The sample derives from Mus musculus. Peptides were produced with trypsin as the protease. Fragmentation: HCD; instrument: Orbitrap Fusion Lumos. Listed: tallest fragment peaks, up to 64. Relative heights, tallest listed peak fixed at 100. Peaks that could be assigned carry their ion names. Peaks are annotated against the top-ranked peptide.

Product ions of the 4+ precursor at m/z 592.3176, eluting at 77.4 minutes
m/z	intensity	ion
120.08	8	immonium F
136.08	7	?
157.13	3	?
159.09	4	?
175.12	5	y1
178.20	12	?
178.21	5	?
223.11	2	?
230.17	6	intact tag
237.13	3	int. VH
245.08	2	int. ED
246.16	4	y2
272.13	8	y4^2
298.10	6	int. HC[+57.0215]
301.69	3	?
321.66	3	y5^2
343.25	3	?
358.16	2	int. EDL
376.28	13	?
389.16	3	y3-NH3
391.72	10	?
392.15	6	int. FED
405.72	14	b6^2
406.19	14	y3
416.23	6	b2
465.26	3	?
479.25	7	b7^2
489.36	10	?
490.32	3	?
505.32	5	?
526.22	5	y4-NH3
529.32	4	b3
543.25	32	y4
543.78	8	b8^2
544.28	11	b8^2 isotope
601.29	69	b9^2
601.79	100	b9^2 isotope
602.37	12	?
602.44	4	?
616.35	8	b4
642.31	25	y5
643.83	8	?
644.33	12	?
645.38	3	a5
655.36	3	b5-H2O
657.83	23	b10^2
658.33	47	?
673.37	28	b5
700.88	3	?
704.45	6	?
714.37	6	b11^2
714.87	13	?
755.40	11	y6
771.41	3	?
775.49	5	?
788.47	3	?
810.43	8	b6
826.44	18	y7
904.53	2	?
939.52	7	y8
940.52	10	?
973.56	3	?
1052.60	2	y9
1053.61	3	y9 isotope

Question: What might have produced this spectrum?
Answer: [+229.1629]-GELSGHFEDLLLAIVHC[+57.0215]AR (99%)